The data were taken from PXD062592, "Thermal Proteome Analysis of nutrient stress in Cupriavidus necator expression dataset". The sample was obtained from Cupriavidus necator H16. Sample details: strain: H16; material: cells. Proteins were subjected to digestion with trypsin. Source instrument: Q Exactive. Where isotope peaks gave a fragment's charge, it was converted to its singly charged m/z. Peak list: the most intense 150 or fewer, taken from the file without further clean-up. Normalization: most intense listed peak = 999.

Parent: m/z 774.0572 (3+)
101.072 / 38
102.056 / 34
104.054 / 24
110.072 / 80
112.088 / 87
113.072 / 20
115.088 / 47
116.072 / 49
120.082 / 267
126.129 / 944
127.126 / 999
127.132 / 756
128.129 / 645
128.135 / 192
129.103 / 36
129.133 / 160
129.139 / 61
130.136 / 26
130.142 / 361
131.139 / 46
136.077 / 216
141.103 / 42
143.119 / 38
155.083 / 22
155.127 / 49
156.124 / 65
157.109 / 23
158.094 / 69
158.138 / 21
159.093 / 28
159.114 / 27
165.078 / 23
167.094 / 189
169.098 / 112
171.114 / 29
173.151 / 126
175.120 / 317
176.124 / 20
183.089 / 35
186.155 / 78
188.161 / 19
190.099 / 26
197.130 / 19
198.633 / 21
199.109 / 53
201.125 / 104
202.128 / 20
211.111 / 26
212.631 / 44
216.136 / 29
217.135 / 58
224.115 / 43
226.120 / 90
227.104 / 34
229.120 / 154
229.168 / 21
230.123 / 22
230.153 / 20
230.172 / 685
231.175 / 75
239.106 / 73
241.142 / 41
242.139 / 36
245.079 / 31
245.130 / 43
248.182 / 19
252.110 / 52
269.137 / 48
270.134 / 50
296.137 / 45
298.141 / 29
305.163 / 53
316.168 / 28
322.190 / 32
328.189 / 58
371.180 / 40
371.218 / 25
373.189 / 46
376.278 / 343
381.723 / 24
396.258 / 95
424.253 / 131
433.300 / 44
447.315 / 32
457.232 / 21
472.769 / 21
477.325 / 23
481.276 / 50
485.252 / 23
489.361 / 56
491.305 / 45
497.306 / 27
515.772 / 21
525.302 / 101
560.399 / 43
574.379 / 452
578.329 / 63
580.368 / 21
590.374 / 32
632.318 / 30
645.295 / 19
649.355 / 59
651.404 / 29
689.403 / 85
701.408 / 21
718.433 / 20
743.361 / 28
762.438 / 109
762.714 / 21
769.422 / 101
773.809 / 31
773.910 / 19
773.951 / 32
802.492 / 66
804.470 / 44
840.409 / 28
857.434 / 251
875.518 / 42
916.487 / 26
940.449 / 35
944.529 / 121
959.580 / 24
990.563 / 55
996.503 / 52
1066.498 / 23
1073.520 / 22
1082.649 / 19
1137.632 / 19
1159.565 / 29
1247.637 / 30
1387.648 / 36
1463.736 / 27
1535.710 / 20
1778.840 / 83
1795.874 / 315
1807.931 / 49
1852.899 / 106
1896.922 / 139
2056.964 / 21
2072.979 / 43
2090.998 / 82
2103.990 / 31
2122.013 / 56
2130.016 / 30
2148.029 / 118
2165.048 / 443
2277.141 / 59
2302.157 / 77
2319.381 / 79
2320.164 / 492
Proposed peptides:
- [TMT6plex]-H[Carbamidomethyl]TPFFNNYRPQFYFR	strong
Molecular formula: C109[13C]4H151N28[15N]O25
Monoisotopic mass: 2319.1540 Da
Cleavages seen: 10 of 14
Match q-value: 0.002
Protein's organism: Cupriavidus necator
Precursor neutral mass: 2319.150 Da
Residues whose order the peaks leave open: P3-F4, N7-R9, P10-Q11
Explained peaks: y1 at 175.120 | y2 at 322.190 | y3 at 485.252 | y4 at 632.318 | y6 at 857.434 | y13 at 1795.874 | y14 at 1896.922 | b1 at 424.253 | b1 2+ at 212.631 | b2 at 525.302 | b4 at 769.422 | b5 at 916.487 | b6 2+ at 515.772 | b9 at 1463.736 | b14 2+ at 1073.520 | y1-H2O at 157.109 | y1-NH3 at 158.094 | y2-NH3 at 305.163 | y5-NH3 at 743.361 | y6-NH3 at 840.409 | y7-NH3 at 996.503 | y8-NH3 at 1159.565 | y10-NH3 at 1387.648 | y13-NH3 at 1778.840 | y14-NH3 2+ at 940.449 | a1 at 396.258 | a2 at 497.306 | parent at 2320.164 | int PQF at 373.189 | Imm-Q at 101.072 | Imm-H at 110.072 | Imm-R-NH3 at 112.088 | Imm-F at 120.082 | Imm-Y at 136.077 | tag ion at 230.172 | reporter ion at 126.129 | reporter ion at 127.126 | reporter ion at 127.132 | reporter ion at 128.129 | reporter ion at 128.135 | reporter ion at 129.133 | reporter ion at 129.139 | reporter ion at 130.136 | reporter ion at 130.142 | reporter ion at 131.139 | y1 M+1 at 176.124 | tag ion M+1 at 231.175